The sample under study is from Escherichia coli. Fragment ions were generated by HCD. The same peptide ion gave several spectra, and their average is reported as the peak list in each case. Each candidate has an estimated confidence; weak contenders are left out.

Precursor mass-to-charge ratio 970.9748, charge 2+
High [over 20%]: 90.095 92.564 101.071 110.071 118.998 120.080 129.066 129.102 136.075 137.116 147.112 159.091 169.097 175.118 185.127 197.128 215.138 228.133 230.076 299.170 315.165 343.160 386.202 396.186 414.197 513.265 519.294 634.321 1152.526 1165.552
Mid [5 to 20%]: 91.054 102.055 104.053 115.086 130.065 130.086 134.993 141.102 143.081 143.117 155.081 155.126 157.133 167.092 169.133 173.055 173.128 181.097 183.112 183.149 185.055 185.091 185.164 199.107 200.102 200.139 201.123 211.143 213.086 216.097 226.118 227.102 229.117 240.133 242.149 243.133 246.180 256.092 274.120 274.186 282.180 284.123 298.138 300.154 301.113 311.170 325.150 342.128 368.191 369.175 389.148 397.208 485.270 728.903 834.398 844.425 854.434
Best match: DGGLAVLYGNFAEN[Deamidated]GCIVK
Reliability: very high, 99%
Modified residues: deamidation on N14 | Calculated monoisotopic mass: 1939.9350 Da | Explained intensity: 46% | Backbone bonds with an ion: 11 of 18 | From protein: Dihydroxy-acid dehydratase (ilvD, P05791) | Residues whose order the peaks leave open: D1-G2, L7-Y8, G9-F11, A12-E13, G15-I17
Fragment assignments: [(147.11, "y1"), (246.18, "y2"), (519.29, "y5"), (634.32, "y6"), (834.40, "y8"), (1152.53, "y11"), (173.06, "b2"), (230.08, "b3"), (343.16, "b4"), (414.20, "b5"), (513.27, "b6"), (129.10, "y1-H2O"), (130.09, "y1-NH3"), (325.15, "b4-H2O"), (396.19, "b5-H2O"), (315.17, "a4"), (386.20, "a5"), (485.27, "a6"), (228.13, "int GGL"), (242.15, "int GLA"), (274.12, "int GCI"), (299.17, "int GGLA"), (389.15, "int N[Deamidated]GCI"), (102.06, "Imm-E"), (120.08, "Imm-F"), (136.08, "Imm-Y")]